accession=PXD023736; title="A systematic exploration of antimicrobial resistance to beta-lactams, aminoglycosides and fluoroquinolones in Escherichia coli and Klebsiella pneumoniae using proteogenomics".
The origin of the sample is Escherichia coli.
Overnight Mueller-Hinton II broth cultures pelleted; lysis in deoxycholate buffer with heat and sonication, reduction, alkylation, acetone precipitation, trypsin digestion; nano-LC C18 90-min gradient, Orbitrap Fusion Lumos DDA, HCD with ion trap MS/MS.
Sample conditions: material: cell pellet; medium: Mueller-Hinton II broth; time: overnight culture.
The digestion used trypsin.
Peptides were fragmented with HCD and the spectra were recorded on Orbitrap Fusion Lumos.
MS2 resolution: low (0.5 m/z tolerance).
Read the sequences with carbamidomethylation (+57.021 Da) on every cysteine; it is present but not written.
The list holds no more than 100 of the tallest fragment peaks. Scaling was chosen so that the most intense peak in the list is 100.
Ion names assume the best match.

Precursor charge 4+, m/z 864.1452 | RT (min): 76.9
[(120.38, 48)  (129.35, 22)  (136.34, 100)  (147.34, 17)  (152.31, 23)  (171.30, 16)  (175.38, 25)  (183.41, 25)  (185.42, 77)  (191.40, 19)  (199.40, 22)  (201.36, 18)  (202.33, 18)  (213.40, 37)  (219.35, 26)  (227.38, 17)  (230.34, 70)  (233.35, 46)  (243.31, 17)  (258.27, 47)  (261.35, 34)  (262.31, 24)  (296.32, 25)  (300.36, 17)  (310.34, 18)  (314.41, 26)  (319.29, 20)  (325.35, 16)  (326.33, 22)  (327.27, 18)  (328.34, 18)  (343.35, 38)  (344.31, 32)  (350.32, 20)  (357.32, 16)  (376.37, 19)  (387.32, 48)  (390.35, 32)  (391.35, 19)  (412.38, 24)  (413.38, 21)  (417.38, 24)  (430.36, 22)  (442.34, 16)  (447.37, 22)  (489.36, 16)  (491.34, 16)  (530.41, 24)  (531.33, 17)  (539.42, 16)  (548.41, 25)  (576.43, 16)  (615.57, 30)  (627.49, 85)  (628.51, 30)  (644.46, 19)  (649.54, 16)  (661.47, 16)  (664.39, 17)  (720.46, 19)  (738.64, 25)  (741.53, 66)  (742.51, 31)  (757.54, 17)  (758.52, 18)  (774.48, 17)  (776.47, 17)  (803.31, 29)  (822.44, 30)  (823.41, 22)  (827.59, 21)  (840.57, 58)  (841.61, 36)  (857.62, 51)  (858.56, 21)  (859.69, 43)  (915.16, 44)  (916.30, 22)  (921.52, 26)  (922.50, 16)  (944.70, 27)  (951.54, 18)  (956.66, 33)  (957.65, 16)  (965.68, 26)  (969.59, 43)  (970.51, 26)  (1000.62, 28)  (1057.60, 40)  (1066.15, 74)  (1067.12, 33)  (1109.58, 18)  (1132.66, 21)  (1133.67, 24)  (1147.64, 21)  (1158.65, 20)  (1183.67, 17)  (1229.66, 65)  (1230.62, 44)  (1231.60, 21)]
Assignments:
* 136.34 = immonium Y
* 627.49 = y5
* 741.53 = y6
* 1229.66 = y10
* 840.57 = y7
* 1230.62 = y10 M+1
* 969.59 = y8
* 343.35 = b3
* 841.61 = y7 M+1
* 742.51 = y6 M+1
* 615.57 = y10²⁺
* 628.51 = y5 M+1
* 970.51 = y8 M+1
* 314.41 = y5²⁺
* 530.41 = y4
* 417.38 = y3
* 430.36 = b4
* 1132.66 = y9
* 664.39 = b6
What it could be: {"NDLSYAGNFLNM[+15.9949]M[+15.9949]FSTPCEPYEVNPILER": 0.99}
Modified residues: oxidation on M12 and oxidation on M13 | Theoretical neutral mass: 3452.5363 Da | Mass error: +4.4 ppm | Taxon: Escherichia coli